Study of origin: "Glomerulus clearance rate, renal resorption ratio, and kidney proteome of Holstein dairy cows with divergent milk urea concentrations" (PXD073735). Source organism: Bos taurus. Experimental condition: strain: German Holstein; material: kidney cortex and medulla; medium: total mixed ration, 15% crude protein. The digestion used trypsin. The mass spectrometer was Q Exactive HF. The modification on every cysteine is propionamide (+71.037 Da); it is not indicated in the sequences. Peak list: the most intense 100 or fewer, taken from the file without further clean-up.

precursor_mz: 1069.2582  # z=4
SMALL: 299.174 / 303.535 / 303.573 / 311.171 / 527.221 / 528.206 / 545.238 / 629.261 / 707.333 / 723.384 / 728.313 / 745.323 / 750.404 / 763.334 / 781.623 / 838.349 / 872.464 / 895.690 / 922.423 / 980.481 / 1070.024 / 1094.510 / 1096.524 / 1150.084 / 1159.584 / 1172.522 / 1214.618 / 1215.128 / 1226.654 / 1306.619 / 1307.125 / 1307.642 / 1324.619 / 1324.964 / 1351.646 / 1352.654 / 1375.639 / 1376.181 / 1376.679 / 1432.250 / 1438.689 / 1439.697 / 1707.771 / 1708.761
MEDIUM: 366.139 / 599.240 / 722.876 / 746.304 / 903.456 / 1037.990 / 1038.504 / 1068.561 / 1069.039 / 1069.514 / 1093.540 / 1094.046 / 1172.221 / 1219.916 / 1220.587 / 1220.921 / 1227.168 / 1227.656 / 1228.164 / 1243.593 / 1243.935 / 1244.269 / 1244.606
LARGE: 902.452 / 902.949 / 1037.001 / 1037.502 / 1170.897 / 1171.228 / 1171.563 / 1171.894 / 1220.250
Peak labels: 722.876 -> y13^2, 902.452 -> y16^2, 1037.001 -> y19^2, 1093.540 -> y20^2, 1150.084 -> y21^2, 1214.618 -> y22^2, 1307.642 -> y23^2, 1376.181 -> y24^2, 1220.250 -> y31^3, 1324.619 -> y35^3, 545.238 -> b6, 763.334 -> b8, 527.221 -> b6-H2O, 528.206 -> b6-NH3, 599.240 -> b7-NH3, 745.323 -> b8-H2O, 746.304 -> b8-NH3, 723.384 -> y13^2 iso1, 902.949 -> y16^2 iso1, 903.456 -> y16^2 iso2, 1037.502 -> y19^2 iso1, 1094.046 -> y20^2 iso1, 1215.128 -> y22^2 iso1, 1220.587 -> y31^3 iso1, 1220.921 -> y31^3 iso2, 1324.964 -> y35^3 iso1, 1376.679 -> y24^2 iso1
Matches:
1. SNTGGQAFPQCVFDHWQ(deam)ILPGDPFDNTSRPSQVVAETR (confidence 70%)
2. SNTGGQAFPQCVFDHWQILPGDPFDNTSRPSQVVAETR with an M+1 precursor (confidence 20%)
From protein: Elongation factor 2 (EEF2, Q3SYU2) | Residues: 802-839 | Observed mass: 4273.004 Da